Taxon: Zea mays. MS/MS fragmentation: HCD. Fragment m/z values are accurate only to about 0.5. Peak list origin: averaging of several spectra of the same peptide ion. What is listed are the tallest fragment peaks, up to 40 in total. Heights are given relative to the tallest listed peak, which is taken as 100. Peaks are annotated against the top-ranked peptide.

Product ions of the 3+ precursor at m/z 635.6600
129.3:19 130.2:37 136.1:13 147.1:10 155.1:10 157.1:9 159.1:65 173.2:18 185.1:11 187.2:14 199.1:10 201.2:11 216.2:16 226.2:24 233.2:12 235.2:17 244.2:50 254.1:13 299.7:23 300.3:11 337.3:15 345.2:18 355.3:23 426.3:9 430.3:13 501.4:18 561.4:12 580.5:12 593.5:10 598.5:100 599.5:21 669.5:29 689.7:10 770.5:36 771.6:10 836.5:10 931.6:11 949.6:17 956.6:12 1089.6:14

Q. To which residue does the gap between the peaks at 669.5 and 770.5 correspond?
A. The distance between the peaks is 101.0, which fits the residue mass of threonine (T), 101.0.

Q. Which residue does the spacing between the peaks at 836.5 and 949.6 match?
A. The gap is 113.1, which matches leucine or isoleucine (L/I), residue mass 113.1.

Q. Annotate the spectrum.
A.
598.5 y6
159.1 immonium W
244.2 y2 or b2
130.2 y1-NH3
770.5 y8
669.5 y7
226.2 b2-H2O or y2-H2O
299.7 y6^2+
599.5 y6 isotope
173.2 y3^2+
345.2 y3
501.4 y5
949.6 b8
216.2 a2
430.3 b3
956.6 y9
580.5 y6-H2O
931.6 b8-H2O
771.6 y8 isotope
836.5 b7
147.1 y1
426.3 y4-H2O

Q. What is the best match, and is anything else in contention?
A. NEWPHATLWTAPGVTPK [high, 99%]

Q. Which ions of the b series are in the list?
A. b3, b7 and b8.

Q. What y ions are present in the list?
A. y1, y3, y5, y6, y7, y8 and y9.

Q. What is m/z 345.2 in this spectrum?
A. Ion: y3. m/z: 345.2. Corresponds to the last 3 residues (TPK), charge 1+.

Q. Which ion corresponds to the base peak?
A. The ion y6 gives the peak at m/z 598.5; it corresponds to the last 6 residues (PGVTPK), charge 1+.